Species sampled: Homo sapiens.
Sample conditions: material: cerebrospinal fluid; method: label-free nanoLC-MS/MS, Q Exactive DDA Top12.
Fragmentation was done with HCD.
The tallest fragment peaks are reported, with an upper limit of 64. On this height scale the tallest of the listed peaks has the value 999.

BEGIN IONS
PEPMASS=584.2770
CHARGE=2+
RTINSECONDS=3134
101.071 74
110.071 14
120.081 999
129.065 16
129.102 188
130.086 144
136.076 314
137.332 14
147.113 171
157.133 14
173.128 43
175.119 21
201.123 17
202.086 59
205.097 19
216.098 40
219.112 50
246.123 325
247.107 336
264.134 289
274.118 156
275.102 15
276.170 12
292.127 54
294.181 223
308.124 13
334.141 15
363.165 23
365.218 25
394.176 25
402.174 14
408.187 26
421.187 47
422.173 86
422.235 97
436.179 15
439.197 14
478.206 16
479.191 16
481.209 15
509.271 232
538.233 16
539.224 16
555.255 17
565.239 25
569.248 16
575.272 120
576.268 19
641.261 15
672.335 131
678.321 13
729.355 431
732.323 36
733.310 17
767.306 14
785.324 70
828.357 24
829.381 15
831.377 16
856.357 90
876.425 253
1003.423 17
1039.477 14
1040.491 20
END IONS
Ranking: {"QYFGYSGAFK": "99%"}
Chemical formula: C57H74N12O15
Mass error: -0.2 ppm
Share of listed intensity explained: 78%
Organism: Homo sapiens
Measured neutral mass: 1166.539 Da
Order taken from the database: none
Fragment matches: {"a1": 101.071, "imm F": 120.081, "int(GA)": 129.065, "y1-H2O": 129.102, "y1-NH3": 130.086, "imm Y": 136.076, "y1": 147.113, "int(FG)": 205.097, "int(SGA)": 216.098, "int(AF)": 219.112, "a2": 264.134, "b2-H2O": 274.118, "b2-NH3": 275.102, "y2-H2O": 276.170, "b2": 292.127, "y2": 294.181, "int(GYS)": 308.124, "int(SGAF)": 363.165, "y3": 365.218, "b3-H2O": 421.187, "b3-NH3": 422.173, "y4": 422.235, "b3": 439.197, "b4-H2O": 478.206, "b4-NH3": 479.191, "y5": 509.271, "precursor-H2O++": 575.272, "y6": 672.335, "y7": 729.355, "b7-H2O": 785.324, "b8-H2O": 856.357, "y8": 876.425, "b9-H2O": 1003.423, "y9": 1039.477}